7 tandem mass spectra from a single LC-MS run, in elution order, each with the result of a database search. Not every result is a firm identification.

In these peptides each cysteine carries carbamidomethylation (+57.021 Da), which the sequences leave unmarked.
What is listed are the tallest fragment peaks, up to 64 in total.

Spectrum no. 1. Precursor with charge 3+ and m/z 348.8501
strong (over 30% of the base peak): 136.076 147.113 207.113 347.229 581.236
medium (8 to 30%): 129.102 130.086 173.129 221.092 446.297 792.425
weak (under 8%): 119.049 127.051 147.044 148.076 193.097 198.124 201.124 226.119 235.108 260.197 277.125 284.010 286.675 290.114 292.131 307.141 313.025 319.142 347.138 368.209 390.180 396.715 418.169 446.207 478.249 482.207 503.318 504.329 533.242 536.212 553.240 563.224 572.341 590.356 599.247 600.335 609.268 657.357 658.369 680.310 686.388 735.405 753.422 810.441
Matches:
1) AYGYSGVSLK, 99%
Elemental formula: C48H73N11O15
Calculated mass: 1043.5288 Da
Explained intensity: 84%
Bond coverage: 8 of 9
Peak labels: 147.113 y_1, 260.197 y_2, 347.229 y_3, 446.297 y_4, 503.318 y_5, 590.356 y_6, 753.422 y_7, 810.441 y_8, 235.108 b_2, 292.131 b_3, 599.247 b_6, 129.102 y_1-H2O, 130.086 y_1-NH3, 572.341 y_6-H2O, 286.675 y_6-H2O++, 735.405 y_7-H2O, 368.209 y_7-H2O++, 792.425 y_8-H2O, 396.715 y_8-H2O++, 478.249 y_9-H2O++, 581.236 b_6-H2O, 680.310 b_7-H2O, 207.113 a_2, 173.129 SL-CO internal, 193.097 YG-CO internal, 201.124 SL internal, 221.092 YG internal, 136.076 Imm-Y

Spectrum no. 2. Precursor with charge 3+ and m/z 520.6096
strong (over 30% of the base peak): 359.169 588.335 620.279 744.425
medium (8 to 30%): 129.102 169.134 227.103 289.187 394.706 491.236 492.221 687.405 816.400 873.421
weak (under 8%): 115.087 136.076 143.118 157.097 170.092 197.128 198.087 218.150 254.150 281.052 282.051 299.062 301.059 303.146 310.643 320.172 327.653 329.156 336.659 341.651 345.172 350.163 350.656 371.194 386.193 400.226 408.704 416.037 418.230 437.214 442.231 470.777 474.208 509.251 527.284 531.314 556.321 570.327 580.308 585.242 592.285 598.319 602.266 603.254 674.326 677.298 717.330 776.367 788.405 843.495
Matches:
1) YRGNQ[Deamidated]PVGVGLEAAK, 65%
2) YRGN[Deamidated]QPVGVGLEAAK, 35%
Peak labels, taking the likeliest candidate: 218.150 y_2, 289.187 y_3, 418.230 y_4, 531.314 y_5, 588.335 y_6, 687.405 y_7, 744.425 y_8, 843.495 y_9, 470.777 y_10++, 320.172 b_2, 491.236 b_4, 620.279 b_5, 310.643 b_5++, 717.330 b_6, 359.169 b_6++, 816.400 b_7, 408.704 b_7++, 873.421 b_8, 437.214 b_8++, 129.102 y_1-H2O, 570.327 y_6-H2O, 303.146 b_2-NH3, 474.208 b_4-NH3, 602.266 b_5-H2O, 603.254 b_5-NH3, 350.163 b_6-H2O++, 350.656 b_6-NH3++, 592.285 a_5, 788.405 a_7, 157.097 VG internal, 169.134 PV-CO internal, 197.128 PV internal, 227.103 Q[Deamidated]P internal, 254.150 PVG internal, 371.194 GLEA internal, 136.076 Imm-Y

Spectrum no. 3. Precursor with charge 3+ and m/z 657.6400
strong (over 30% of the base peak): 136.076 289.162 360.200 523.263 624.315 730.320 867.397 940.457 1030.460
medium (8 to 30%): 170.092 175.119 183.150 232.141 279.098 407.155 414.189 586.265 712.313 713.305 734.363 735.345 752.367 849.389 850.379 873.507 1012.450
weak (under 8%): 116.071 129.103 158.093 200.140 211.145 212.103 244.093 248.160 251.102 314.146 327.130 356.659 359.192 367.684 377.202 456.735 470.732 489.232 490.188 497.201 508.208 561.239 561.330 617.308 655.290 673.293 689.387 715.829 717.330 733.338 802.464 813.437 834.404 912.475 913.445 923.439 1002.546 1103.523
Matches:
1) [Acetyl]-QVMADSGPIYDQTYAGGR, 90%
Elemental formula: C84H127N23O30S
Calculated mass: 1969.8840 Da
Explained intensity: 58%
Bond coverage: 9 of 17
Peak labels: 175.119 y_1, 232.141 y_2, 289.162 y_3, 360.200 y_4, 523.263 y_5, 624.315 y_6, 752.367 y_7, 867.397 y_8, 1030.460 y_9, 158.093 y_1-NH3, 734.363 y_7-H2O, 735.345 y_7-NH3, 367.684 y_7-H2O++, 849.389 y_8-H2O, 1012.450 y_9-H2O, 923.439 b_9-H2O, 183.150 PI-CO internal, 211.145 PI internal, 244.093 DQ internal, 251.102 YD-CO internal, 279.098 YD internal, 407.155 YDQ internal, 489.232 PIYD internal, 508.208 YDQT internal, 136.076 Imm-Y

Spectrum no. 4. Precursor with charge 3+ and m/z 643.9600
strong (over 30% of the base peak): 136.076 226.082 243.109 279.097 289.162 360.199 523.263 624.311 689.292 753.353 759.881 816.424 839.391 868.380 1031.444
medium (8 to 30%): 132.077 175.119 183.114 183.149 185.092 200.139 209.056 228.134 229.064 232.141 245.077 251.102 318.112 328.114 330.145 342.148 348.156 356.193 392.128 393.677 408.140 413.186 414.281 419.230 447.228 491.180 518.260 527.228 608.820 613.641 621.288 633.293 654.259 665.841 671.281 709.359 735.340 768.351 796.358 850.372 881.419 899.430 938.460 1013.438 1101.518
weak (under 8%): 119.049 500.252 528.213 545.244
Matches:
1) QVMADSGPIYDQ[Deamidated]TYAGGR, 99%
Elemental formula: C82H124N22O30S
Calculated mass: 1928.8574 Da
Explained intensity: 59%
Bond coverage: 12 of 17
Peak labels: 175.119 y_1, 232.141 y_2, 289.162 y_3, 360.199 y_4, 523.263 y_5, 624.311 y_6, 753.353 y_7, 868.380 y_8, 1031.444 y_9, 621.288 y_11++, 228.134 b_2, 545.244 b_5, 689.292 b_7, 899.430 b_9, 735.340 y_7-H2O, 850.372 y_8-H2O, 1013.438 y_9-H2O, 342.148 b_3-NH3, 413.186 b_4-NH3, 527.228 b_5-H2O, 528.213 b_5-NH3, 671.281 b_7-H2O, 881.419 b_9-H2O, 200.139 a_2, 245.077 DQ[Deamidated] internal, 251.102 YD-CO internal, 279.097 YD internal, 318.112 MAD internal, 408.140 YDQ[Deamidated] internal, 136.076 Imm-Y

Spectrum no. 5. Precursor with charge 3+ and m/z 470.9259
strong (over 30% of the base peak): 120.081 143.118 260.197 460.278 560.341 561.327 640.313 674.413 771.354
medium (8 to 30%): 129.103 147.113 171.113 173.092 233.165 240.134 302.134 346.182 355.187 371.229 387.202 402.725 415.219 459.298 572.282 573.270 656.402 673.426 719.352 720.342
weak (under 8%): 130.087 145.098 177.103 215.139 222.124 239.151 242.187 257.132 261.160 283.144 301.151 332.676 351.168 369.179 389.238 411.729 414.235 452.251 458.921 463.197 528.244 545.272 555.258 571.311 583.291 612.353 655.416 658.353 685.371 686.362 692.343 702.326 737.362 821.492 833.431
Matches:
1) QKEGFFLTAQ[Deamidated]LK, 99%
Elemental formula: C66H103N15O19
Calculated mass: 1409.7555 Da
Explained intensity: 58%
Bond coverage: 7 of 11
Peak labels: 147.113 y_1, 260.197 y_2, 389.238 y_3, 460.278 y_4, 561.327 y_5, 674.413 y_6, 821.492 y_7, 737.362 b_6, 369.179 b_6++, 129.103 y_1-H2O, 130.087 y_1-NH3, 242.187 y_2-H2O, 371.229 y_3-H2O, 656.402 y_6-H2O, 402.725 y_7-NH3++, 239.151 b_2-H2O, 240.134 b_2-NH3, 572.282 b_5-H2O, 573.270 b_5-NH3, 719.352 b_6-H2O, 720.342 b_6-NH3, 833.431 b_7-NH3, 145.098 TA-CO internal, 173.092 TA internal, 215.139 LT internal, 233.165 FL-CO internal, 261.160 FL internal, 302.134 TAQ[Deamidated] internal, 415.219 LTAQ[Deamidated] internal, 120.081 Imm-F

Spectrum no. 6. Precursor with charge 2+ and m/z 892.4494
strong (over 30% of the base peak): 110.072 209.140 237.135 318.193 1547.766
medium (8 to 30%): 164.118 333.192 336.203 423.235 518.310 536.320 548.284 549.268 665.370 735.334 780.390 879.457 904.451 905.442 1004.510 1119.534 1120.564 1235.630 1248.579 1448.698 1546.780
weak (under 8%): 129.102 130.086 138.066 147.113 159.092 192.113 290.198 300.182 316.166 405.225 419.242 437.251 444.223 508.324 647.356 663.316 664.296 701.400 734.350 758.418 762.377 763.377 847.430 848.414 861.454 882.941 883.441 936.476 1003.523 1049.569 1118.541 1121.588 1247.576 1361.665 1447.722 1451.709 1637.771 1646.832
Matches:
1) HVVSLEDVGLADSQ[Deamidated]WK, 99%
Elemental formula: C79H122N20O27
Calculated mass: 1782.8788 Da
Explained intensity: 84%
Bond coverage: 14 of 15
Peak labels: 147.113 y_1, 333.192 y_2, 549.268 y_4, 664.296 y_5, 735.334 y_6, 848.414 y_7, 905.442 y_8, 1004.510 y_9, 1119.534 y_10, 1248.579 y_11, 1361.665 y_12, 1448.698 y_13, 1547.766 y_14, 1646.832 y_15, 237.135 b_2, 336.203 b_3, 423.235 b_4, 536.320 b_5, 665.370 b_6, 780.390 b_7, 879.457 b_8, 936.476 b_9, 1049.569 b_10, 1235.630 b_12, 1451.709 b_14, 1637.771 b_15, 129.102 y_1-H2O, 130.086 y_1-NH3, 316.166 y_2-NH3, 444.223 y_8-H2O++, 318.193 b_3-H2O, 405.225 b_4-H2O, 518.310 b_5-H2O, 647.356 b_6-H2O, 762.377 b_7-H2O, 861.454 b_8-H2O, 209.140 a_2, 508.324 a_5, 883.441 p-H2O++, 110.072 Imm-H, 159.092 Imm-W

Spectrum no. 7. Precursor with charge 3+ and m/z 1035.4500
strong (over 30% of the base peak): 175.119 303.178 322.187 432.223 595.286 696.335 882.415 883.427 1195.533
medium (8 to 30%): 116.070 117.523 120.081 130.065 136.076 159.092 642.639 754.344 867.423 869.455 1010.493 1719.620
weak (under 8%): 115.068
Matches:
1) VDWDDRWIN[Deamidated]DVEDSYGQQWTYEQR, 30%
2) VDWDDRWINDVEDSYGQQWTYEQR picked at isotope +1, 25%
3) VDWDDRWINDVEDSYGQQ[Deamidated]WTYEQR, 15%
4) VDWDDRWINDVEDSYGQ[Deamidated]QWTYEQR, 15%
Peak labels, taking the likeliest candidate: 175.119 y_1, 303.178 y_2, 432.223 y_3, 595.286 y_4, 696.335 y_5, 882.415 y_6, 136.076 Imm-Y, 159.092 Imm-W

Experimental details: Species of origin: Homo sapiens. The peptides come from proteins digested with trypsin. The fragmentation method was HCD.